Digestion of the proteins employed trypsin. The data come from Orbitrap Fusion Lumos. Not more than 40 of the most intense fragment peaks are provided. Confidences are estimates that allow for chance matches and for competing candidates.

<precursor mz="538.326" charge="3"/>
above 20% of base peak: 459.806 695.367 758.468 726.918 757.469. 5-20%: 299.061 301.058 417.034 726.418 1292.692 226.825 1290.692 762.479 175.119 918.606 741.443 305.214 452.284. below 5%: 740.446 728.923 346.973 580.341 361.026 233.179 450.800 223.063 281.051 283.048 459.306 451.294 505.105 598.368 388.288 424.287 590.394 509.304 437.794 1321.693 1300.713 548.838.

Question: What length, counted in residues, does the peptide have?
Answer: 9 residues long.

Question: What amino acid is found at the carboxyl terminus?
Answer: R (arginine).

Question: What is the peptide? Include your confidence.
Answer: [+304.2071]-FGADPTLK[+304.2071]R, near certain, 99%

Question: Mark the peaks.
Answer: 175.119 y1 | 305.214 tag ion | 424.287 a1 | 450.800 y5-H2O(2+) | 451.294 y5-NH3(2+) | 452.284 b1 | 459.806 y5(2+) | 509.304 b2 | 580.341 b3 | 590.394 y2-NH3 | 695.367 b4 | 918.606 y5

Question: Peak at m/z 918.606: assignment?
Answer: m/z 918.606 is y5: the last 5 residues (PTLKR), charge 1+.

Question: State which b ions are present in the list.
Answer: b1, b2, b3 and b4.

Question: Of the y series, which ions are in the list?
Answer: y1 and y5.

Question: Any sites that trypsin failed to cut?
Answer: 1, after K8.